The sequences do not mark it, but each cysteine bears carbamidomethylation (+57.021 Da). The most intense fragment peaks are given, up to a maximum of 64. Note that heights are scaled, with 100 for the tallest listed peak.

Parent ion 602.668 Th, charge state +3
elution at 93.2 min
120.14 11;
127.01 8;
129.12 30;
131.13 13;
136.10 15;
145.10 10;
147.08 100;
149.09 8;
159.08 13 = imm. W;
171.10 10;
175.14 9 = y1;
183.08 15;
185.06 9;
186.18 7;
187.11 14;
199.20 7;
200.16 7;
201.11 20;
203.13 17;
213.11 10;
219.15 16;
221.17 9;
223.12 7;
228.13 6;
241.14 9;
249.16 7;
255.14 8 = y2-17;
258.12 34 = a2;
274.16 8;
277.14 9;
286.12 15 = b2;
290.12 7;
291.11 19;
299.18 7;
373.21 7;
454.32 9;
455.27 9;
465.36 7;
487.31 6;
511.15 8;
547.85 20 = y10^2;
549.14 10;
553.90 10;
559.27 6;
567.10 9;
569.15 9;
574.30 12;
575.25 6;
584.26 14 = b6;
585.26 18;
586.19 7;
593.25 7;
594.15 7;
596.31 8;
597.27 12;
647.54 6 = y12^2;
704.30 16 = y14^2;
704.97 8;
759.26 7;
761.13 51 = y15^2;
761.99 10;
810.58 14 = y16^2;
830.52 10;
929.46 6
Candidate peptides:
- WVLGGAKPPEEISLGPR (99%)
Mods: none; Calculated monoisotopic mass: 1804.9836 Da; Intensity explained: 24%; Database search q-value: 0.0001; From protein: Rho GTPase-activating protein SYDE1 (Syde1, Q9DBZ9); Protein positions: 83-99; Taxon: Mus musculus; Neutral mass: 1804.982 Da; Order not shown by the fragments: P8-P16

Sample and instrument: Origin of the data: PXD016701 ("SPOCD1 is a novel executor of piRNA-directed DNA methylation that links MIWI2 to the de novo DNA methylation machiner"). This sample is of Mus musculus origin. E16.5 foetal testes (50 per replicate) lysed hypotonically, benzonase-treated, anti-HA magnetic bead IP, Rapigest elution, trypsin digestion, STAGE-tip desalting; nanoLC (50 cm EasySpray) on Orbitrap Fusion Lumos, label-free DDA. The sample: material: foetal testis; time: embryonic day 16.5; genotype: Spocd1 HA-tagged (Spocd1HA/+); treatment: benzonase; extract: anti-HA immunoprecipitation. The proteins underwent trypsin digestion. The instrument was Orbitrap Fusion Lumos, and the fragmentation method was HCD. Fragment masses are of low resolution, good to about 0.5 m/z.